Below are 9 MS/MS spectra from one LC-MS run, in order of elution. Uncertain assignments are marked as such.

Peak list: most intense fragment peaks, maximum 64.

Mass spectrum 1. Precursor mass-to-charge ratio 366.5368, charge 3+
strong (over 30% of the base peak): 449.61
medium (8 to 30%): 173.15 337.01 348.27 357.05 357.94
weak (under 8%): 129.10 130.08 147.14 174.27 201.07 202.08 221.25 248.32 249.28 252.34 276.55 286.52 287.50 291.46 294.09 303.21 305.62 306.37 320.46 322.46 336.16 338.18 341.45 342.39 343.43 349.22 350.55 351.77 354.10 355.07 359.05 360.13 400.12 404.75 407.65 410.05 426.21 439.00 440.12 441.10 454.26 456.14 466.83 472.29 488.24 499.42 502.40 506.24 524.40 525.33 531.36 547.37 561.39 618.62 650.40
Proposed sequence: SLVNHGIETK, fairly high
Calculated mass: 1096.5877 Da
Bond coverage: 1 of 9
Order taken from the database: S1-L2, V3-K10
Peak assignments:
173.15 a2
201.07 b2
360.13 y3-NH3
449.61 y8(2+)

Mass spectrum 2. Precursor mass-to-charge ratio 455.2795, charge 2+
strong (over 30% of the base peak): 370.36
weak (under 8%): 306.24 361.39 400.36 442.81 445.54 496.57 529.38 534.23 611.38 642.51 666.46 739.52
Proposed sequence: VSTLKHPK, low
Peak assignments:
529.38 b5
666.46 b6

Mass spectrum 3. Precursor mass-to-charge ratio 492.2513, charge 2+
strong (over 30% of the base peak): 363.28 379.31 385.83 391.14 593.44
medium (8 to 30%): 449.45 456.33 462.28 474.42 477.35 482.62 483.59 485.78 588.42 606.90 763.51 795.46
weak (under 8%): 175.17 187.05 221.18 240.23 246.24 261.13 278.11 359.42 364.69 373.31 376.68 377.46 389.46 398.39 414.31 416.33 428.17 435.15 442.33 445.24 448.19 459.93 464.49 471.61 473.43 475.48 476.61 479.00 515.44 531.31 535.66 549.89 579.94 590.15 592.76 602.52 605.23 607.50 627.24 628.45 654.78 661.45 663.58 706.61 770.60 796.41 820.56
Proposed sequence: no confident match

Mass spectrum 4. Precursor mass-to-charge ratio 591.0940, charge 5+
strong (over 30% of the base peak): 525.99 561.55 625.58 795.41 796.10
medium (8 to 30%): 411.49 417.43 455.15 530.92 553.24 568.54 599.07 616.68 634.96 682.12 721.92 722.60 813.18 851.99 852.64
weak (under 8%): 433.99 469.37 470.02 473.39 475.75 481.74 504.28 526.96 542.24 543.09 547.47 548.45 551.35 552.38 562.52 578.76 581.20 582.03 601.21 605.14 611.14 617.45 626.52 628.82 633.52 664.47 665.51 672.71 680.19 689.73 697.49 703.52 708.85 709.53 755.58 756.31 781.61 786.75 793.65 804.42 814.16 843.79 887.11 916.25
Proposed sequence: NVKPEHYLNTMDFLQAIRETQEKM(+15.99), high
Calculated mass: 2950.4317 Da
Bond coverage: 7 of 23
Order taken from the database: N1-T10, I17-M24
Peak assignments:
525.99 y8(2+)
530.92 b13(3+)
561.55 y9(2+)
568.54 b14(3+) or b5
599.07 b10(2+)
625.58 y10(2+)
634.96 b16(3+)
682.12 y11(2+)
721.92 b12(2+)
755.58 y12(2+)
795.41 b13(2+)
813.18 y13(2+)
851.99 b14(2+)

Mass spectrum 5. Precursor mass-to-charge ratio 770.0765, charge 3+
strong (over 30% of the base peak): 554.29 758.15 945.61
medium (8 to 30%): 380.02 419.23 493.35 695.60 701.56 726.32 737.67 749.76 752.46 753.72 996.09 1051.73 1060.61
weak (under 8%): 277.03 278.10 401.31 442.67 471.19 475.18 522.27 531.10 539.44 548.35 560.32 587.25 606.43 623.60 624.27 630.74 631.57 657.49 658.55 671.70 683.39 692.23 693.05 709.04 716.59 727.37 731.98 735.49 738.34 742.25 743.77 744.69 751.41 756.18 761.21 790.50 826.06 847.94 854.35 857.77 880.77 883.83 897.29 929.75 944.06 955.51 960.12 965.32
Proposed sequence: unknown

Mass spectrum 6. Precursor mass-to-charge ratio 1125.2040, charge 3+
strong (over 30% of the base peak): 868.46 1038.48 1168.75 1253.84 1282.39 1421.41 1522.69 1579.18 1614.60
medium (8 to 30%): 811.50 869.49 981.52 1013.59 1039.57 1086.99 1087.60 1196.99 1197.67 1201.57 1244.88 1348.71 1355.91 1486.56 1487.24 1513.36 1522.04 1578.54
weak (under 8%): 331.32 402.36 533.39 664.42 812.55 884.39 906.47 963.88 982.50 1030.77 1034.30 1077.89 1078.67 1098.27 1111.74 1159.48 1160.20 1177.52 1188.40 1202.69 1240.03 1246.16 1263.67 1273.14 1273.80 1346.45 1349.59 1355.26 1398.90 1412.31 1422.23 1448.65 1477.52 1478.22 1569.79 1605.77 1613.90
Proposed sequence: M(+15.99)DMAISALFDGDLSKAEDVFYGLGFMMALAK, medium or MDM(+15.99)AISALFDGDLSKAEDVFYGLGFMMALAK, very low
Too few site-determining ions to place the modification firmly.
Peak assignments for the leading candidate:
331.32 y3
402.36 y4
533.39 y5
664.42 y6
811.50 y7
812.55 y7 isotope
868.46 y8
869.49 y8 isotope
906.47 b17(2+)
963.88 b18(2+)
981.52 y9
982.50 y9 isotope
1013.59 b19(2+)
1038.48 y10
1039.57 y10 isotope
1086.99 b20(2+)
1168.75 b21(2+)
1196.99 b22(2+)
1201.57 y11
1202.69 y11 isotope
1244.88 b23-H2O(2+)
1253.84 b23(2+)
1273.14 b24-H2O(2+)
1282.39 b24(2+)
1348.71 y12
1349.59 y12 isotope
1355.26 y25(2+)
1355.91 b25(2+)
1398.90 y26(2+)
1412.31 b26-H2O(2+)
1421.41 b26(2+)
1486.56 b27(2+)
1513.36 b28-H2O(2+)
1522.04 b28(2+)
1569.79 b29-H2O(2+)
1579.18 b29(2+)
1613.90 y30(2+)
1614.60 b30(2+)

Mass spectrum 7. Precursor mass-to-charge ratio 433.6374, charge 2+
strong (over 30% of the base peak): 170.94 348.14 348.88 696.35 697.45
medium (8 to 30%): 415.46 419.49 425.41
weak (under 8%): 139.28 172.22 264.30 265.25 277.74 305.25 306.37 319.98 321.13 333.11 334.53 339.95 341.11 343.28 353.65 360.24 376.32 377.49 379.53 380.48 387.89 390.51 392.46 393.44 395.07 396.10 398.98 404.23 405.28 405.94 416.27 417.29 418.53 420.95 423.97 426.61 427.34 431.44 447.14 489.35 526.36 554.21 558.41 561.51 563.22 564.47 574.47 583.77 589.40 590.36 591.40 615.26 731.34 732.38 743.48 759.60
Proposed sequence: unknown

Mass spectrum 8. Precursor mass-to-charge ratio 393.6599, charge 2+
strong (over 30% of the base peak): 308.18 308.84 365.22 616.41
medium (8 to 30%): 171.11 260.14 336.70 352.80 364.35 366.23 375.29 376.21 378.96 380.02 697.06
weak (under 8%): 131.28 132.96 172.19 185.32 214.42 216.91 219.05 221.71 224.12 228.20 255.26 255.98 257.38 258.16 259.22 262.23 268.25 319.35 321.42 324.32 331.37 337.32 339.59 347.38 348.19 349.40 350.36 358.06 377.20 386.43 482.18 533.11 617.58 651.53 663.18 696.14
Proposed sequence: no peptide assigned

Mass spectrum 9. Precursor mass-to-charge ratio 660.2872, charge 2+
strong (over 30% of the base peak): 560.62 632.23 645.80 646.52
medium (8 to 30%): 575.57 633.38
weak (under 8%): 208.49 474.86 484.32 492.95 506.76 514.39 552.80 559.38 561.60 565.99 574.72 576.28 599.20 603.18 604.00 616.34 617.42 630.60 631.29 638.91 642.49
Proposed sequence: no confident match

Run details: Derived from Magallana gigas. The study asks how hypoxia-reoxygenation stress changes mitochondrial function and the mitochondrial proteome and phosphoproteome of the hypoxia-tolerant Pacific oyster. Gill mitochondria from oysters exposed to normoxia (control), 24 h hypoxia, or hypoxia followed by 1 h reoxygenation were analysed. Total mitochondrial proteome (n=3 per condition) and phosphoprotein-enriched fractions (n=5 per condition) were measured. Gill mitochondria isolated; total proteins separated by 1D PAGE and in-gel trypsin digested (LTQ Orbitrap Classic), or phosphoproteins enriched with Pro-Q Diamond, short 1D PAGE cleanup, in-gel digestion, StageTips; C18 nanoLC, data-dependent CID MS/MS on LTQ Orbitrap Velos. Digestion enzyme: trypsin. MS/MS fragmentation: CID. The fragment scans are low resolution (about ±0.5 m/z).